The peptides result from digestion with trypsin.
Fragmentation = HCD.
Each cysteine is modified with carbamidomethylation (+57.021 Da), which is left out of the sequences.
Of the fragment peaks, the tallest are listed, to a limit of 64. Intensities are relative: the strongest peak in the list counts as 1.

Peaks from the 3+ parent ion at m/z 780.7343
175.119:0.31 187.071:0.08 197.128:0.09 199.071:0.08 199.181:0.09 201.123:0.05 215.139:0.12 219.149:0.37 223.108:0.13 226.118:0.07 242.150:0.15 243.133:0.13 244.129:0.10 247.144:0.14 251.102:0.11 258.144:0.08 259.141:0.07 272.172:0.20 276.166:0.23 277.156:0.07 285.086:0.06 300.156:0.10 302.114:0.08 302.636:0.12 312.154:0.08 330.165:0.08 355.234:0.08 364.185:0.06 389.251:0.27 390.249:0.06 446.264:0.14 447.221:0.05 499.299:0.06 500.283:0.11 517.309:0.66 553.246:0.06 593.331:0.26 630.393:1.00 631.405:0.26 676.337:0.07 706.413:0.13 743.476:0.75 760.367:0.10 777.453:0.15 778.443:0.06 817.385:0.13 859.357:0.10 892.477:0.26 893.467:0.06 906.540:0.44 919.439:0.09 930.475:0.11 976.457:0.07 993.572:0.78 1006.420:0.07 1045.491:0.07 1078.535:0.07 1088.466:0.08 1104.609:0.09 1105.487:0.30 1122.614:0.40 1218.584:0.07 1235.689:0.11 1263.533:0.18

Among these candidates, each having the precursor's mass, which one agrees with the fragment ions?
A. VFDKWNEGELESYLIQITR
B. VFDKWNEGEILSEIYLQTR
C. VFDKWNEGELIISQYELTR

Final answer: A, VFDKWNEGELESYLIQITR. b and y ions that find a matching peak: 16 for A, 12 for B and 12 for C.

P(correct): 99%
Peak identities: y1 +R at 175.119, y2 +T at 276.166, y3 +I at 389.251, y4 +Q at 517.309, y5 +I at 630.393, y6 +L at 743.476, y7 +Y at 906.540, y8 +S at 993.572, y9 +E at 1122.614, y10 +L at 1235.689, b2 +VF at 247.144, b7 at 919.439, b8 +G at 976.457, b9 +E at 1105.487, b9++ at 553.246, b10 +L at 1218.584, y2-NH3 at 259.141, y4-H2O at 499.299, y4-NH3 at 500.283, y9-H2O at 1104.609, b5-NH3++ at 330.165, b9-NH3 at 1088.466, a2 at 219.149, int EG at 187.071, int IT-H2O at 197.128, int IT at 215.139, int SY-CO at 223.108, int IQ at 242.150, int EL at 243.133, int DK at 244.129, int SY at 251.102, int YL at 277.156, int GEL at 300.156, int LIQ at 355.234, int SYL at 364.185